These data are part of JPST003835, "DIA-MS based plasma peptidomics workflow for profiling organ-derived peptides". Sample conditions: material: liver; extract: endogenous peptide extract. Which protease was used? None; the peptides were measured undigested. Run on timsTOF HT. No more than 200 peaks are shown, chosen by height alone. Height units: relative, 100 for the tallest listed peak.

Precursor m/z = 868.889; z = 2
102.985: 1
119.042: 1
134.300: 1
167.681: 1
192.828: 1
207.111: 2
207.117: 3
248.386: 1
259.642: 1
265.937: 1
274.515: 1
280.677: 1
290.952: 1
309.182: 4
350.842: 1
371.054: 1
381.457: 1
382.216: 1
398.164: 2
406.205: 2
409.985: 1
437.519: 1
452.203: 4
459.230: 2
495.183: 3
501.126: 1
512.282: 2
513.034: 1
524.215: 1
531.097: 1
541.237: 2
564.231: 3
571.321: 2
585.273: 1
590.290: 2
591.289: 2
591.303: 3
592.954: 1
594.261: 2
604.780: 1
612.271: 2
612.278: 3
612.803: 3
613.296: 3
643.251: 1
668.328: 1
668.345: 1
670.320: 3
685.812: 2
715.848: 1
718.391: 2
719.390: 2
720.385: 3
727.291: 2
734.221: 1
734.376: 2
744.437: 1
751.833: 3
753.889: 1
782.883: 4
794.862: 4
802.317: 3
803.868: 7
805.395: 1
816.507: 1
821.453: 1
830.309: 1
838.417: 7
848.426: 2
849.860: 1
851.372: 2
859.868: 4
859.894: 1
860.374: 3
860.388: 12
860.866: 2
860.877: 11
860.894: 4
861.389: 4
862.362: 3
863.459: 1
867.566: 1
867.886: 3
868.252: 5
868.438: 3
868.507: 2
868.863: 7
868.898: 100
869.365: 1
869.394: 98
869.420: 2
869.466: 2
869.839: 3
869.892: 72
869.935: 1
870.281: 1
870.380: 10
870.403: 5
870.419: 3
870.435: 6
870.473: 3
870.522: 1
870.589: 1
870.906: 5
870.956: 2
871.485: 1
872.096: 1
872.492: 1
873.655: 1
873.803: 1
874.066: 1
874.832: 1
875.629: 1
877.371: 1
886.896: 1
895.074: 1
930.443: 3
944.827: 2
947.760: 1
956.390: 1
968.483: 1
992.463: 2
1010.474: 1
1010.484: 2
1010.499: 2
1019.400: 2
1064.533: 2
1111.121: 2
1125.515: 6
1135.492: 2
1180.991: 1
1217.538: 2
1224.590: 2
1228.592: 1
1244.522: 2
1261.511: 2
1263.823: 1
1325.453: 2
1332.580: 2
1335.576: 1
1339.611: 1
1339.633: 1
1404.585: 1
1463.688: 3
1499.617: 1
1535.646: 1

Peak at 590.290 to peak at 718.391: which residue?
Peak-to-peak difference 128.101; matches lysine (K), residue mass 128.095.

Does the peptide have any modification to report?
No, there is none to report.

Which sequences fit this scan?
AYYDVDYEKNAKGSN (high, 99%)

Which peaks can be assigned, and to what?
- a2, 207.111
- b3, 398.164
- b4-H2O, 495.183
- y6, 590.290
- b5-H2O, 594.261
- b5, 612.271
- y11²⁺, 612.803
- y12²⁺, 670.320
- y7, 718.391
- y7 13C, 719.390
- b6, 727.291
- y13²⁺, 751.833
- precursor-H2O²⁺, 859.894
- precursor-NH3²⁺, 860.388
- precursor-NH3²⁺ 13C, 860.894
- precursor-NH3²⁺ 13C2, 861.389
- precursor²⁺, 868.898
- precursor²⁺ 13C, 869.394
- y9-H2O, 992.463
- y9, 1010.484
- b8, 1019.400
- y10, 1125.515
- y11, 1224.590
- b10-NH3, 1244.522
- b11, 1332.580
- y12, 1339.611

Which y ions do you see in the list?
y6, y7, y9, y10, y11, y12 and y13.